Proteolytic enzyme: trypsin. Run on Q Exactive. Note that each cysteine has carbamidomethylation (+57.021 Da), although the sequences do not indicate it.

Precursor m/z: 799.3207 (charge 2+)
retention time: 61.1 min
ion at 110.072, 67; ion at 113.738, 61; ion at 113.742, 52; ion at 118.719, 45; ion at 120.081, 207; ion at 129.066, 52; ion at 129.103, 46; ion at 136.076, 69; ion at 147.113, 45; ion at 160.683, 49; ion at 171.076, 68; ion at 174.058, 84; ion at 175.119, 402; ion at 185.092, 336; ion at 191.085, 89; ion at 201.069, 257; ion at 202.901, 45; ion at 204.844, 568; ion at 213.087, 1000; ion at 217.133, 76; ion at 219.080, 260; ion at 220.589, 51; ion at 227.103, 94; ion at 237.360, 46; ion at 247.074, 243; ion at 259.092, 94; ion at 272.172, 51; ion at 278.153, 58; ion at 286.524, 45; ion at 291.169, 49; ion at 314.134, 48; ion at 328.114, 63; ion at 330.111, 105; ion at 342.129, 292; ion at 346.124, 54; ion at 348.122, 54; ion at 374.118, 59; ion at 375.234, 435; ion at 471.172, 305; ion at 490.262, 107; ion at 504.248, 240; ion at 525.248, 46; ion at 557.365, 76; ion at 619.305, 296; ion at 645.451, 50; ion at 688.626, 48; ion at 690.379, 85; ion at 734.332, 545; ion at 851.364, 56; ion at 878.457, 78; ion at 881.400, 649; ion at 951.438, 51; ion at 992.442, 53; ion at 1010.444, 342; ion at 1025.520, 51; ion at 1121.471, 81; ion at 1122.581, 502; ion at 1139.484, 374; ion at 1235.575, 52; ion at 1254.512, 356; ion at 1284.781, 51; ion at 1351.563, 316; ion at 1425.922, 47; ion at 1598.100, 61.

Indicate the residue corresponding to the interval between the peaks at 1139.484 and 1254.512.
The residue mass of aspartate (D) is 115.027, which matches the gap of 115.028.

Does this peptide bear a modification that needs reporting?
No, none to report.

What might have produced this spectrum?
MDPDEEFDEDSLR
Certainty: 0.99

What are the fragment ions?
213.09 [int. DP] | 881.40 [y7] | 734.33 [y6] | 375.23 [y3] | 175.12 [y1] | 1139.48 [y9] | 1254.51 [y10] | 1010.44 [y8] | 185.09 [int. DP-CO] | 1351.56 [y11] | 471.17 [int. PDEE] | 619.31 [y5] | 342.13 [int. PDE] | 219.08 [a2] | 247.07 [b2] | 120.08 [immonium F] | 490.26 [y4] | 259.09 [int. EE] | 1121.47 [y9-H2O] | 328.11 [int. DPD] | 374.12 [int. DEE]

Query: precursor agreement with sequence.
m/z calculated: 799.3198. Resulting error: +1.2 ppm.